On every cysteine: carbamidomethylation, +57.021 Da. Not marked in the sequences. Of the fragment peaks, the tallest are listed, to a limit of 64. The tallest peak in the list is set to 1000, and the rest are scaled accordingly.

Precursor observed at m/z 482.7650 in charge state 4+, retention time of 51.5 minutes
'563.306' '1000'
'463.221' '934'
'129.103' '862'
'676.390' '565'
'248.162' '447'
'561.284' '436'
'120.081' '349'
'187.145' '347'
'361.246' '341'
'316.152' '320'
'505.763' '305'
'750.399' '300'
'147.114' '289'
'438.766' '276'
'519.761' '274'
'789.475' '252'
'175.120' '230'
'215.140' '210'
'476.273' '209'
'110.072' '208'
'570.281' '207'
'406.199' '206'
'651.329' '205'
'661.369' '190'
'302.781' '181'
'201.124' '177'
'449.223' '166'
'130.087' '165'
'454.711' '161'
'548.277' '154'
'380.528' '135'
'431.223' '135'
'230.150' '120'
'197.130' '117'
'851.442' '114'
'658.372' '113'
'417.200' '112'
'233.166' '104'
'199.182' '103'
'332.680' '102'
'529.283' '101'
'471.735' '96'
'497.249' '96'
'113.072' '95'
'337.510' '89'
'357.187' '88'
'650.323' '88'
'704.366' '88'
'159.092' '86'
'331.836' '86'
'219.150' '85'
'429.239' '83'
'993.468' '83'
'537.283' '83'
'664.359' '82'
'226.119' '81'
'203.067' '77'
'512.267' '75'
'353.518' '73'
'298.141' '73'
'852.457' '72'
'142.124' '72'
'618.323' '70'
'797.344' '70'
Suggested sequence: KNGGLGHM[+15.9949]NITLLSDITK
P(correct): 50%
Runners-up: KNGGLGHM[+15.9949]NITLLSDLTK (50%)
These differ only by I and L, which have the same mass.
Observed mass: 1927.031 Da
Marked peaks (top candidate):
- 147.11: y1
- 248.16: y2
- 361.25: y3
- 476.27: y4
- 563.31: y5
- 676.39: y6
- 789.48: y7
- 357.19: b4
- 664.36: b7
- 332.68: b7²⁺
- 406.20: b8²⁺
- 463.22: b9²⁺
- 519.76: b10²⁺
- 570.28: b11²⁺
- 380.53: b11³⁺
- 129.10: y1-H2O
- 130.09: y1-NH3
- 230.15: y2-H2O
- 226.12: b2-NH3
- 113.07: b2-H2O²⁺
- 454.71: b9-NH3²⁺
- 561.28: b11-H2O²⁺
- 187.15: internal IT-CO
- 197.13: internal IT-H2O
- 201.12: internal LS
- 203.07: internal SD
- 215.14: internal IT
- 298.14: internal LSD-H2O
- 316.15: internal LSD
- 417.20: internal SDIT
- 429.24: internal LLSD
- 110.07: immonium H

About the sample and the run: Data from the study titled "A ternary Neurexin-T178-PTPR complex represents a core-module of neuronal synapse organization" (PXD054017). Organisms in this study: Mus musculus and Rattus norvegicus. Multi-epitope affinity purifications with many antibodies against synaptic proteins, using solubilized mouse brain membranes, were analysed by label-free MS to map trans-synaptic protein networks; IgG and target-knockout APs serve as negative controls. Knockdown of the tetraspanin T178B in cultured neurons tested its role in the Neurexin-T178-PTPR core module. Cleavage enzyme: trypsin. Precursors were fragmented using HCD.